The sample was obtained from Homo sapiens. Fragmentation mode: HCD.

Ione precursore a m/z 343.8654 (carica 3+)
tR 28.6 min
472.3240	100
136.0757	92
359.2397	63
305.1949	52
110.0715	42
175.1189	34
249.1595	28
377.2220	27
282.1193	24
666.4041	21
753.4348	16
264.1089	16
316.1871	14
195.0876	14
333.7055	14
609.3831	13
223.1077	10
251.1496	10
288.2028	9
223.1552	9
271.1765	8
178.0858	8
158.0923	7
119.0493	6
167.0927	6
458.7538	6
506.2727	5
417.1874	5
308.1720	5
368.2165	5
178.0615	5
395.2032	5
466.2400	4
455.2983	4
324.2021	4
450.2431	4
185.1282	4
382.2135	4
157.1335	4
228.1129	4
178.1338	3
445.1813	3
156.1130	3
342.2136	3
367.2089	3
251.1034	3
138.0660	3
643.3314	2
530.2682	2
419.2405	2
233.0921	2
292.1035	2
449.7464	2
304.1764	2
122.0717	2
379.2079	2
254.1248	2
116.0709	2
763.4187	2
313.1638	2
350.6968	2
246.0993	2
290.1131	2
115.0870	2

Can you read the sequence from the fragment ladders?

The precursor's neutral mass is 1028.574 Da, given m/z 343.8654 and charge 3+.

y-ion series, C-terminus onward, starting at 19.018 (water plus a proton):
y1 175.1189: +156.1011 = R
y2 288.2028: +113.0839 = L/I
y3 359.2397: +71.0369 = A
y4 472.3240: +113.0843 = L/I
y5 609.3831: +137.0591 = H
y6 666.4041: +57.0210 = G
y7 753.4348: +87.0307 = S
Last y -> MH+ (whole peptide): 276.15 = a gap, perhaps L/I + Y

That gives [276.15]SGHLALR; these steps do not settle the rest. Each L may be isoleucine.

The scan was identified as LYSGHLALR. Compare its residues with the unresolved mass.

LY weighs 276.147, for the gap of 276.15.
Its calculated mass is 1028.577 Da, and the precursor gives 1028.574.

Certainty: firm, 99%
Peak identities:
y1 175.1189
y2 288.2028
y3 359.2397
y4 472.3240
y5 609.3831
y5 2+ 305.1949
y6 666.4041
y6 2+ 333.7055
y7 753.4348
y7 2+ 377.2220
y8 2+ 458.7538
y1-NH3 158.0923
y2-NH3 271.1765
y3-NH3 342.2136
y4-NH3 455.2983
y7-H2O 2+ 368.2165
y8-H2O 2+ 449.7464
y8-NH3 2+ 450.2431
a2 249.1595
LA-CO internal 157.1335
GH-CO internal 167.0927
LA internal 185.1282
GH internal 195.0876
YS-CO internal 223.1077
HL-CO internal 223.1552
YS-H2O internal 233.0921
YS internal 251.1034
HL internal 251.1496
SGH-H2O internal 264.1089
SGH internal 282.1193
GHL internal 308.1720
GHLA internal 379.2079
SGHL internal 395.2032
YSGH internal 445.1813
imm H 110.0715
imm Y 136.0757